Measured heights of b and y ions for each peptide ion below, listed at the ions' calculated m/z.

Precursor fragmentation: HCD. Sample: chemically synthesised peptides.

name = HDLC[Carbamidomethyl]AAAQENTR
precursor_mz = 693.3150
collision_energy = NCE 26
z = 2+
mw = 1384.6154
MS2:
1) 253.093 98 b2
2) 276.167 4 y2
3) 366.177 24 b3
4) 390.210 10 y3
5) 519.252 9 y4
6) 526.208 20 b4
7) 597.245 18 b5
8) 647.311 12 y5
9) 668.282 16 b6
10) 718.348 31 y6
11) 739.319 6 b7
12) 789.385 39 y7
13) 860.422 49 y8
14) 867.378 9 b8
15) 996.420 6 b9
16) 1020.453 63 y9
17) 1133.537 100 y10
18) 1248.564 65 y11
$$$$

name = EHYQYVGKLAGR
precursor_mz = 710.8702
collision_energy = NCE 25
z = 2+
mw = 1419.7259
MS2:
1) 175.119 6 y1
2) 232.140 10 y2
3) 267.109 85 b2
4) 303.178 17 y3
5) 416.262 16 y4
6) 430.172 44 b3
7) 496.288 3 y9^2
8) 544.357 7 y5
9) 558.231 17 b4
10) 577.819 43 y10^2
11) 601.378 51 y6
12) 646.349 53 y11^2
13) 700.446 47 y7
14) 721.294 20 b5
15) 820.362 21 b6
16) 863.510 53 y8
17) 877.384 3 b7
18) 991.568 59 y9
19) 1005.479 7 b8
20) 1118.563 4 b9
21) 1154.632 100 y10
22) 1189.600 5 b10
$$$$

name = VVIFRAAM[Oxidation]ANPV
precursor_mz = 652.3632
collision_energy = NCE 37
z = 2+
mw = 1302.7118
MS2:
1) 199.144 17 b2
2) 215.139 100 y2
3) 312.228 3 b3
4) 329.182 2 y3
5) 615.398 4 b5
6) 686.435 1 b6
7) 757.472 3 b7
8) 904.507 3 b8
9) 975.544 3 b9
10) 1089.587 12 b10
11) 1105.582 1 y10
$$$$

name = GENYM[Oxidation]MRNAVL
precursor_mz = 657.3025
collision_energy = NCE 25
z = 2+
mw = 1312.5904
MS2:
1) 132.102 10 y1
2) 187.071 14 b2
3) 231.170 25 y2
4) 301.114 15 b3
5) 449.681 4 b7^2
6) 464.178 5 b4
7) 506.702 8 b8^2
8) 542.221 100 b9^2
9) 564.270 6 y9^2
10) 572.352 11 y5
11) 591.755 44 b10^2
12) 611.213 4 b5
13) 703.392 9 y6
14) 742.253 3 b6
15) 850.427 25 y7
16) 898.355 11 b7
17) 1012.398 7 b8
18) 1013.491 12 y8
19) 1083.435 64 b9
20) 1127.534 10 y9
21) 1182.503 13 b10
$$$$

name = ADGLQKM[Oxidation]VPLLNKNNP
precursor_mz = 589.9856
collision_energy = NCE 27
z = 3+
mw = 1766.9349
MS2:
1) 116.071 67 y1
2) 187.071 22 b2
3) 380.687 56 b7^2
4) 430.221 22 b8^2
5) 455.261 100 y8^2
6) 472.251 11 y4
7) 478.747 33 b9^2
8) 535.289 22 b10^2
9) 586.294 56 y5
10) 613.330 22 b6
11) 699.378 56 y6
12) 760.366 67 b7
13) 791.443 22 y14^2
14) 812.462 22 y7
15) 826.943 44 b15^2
16) 859.434 89 b8
17) 909.515 89 y8
18) 1069.571 11 b10
$$$$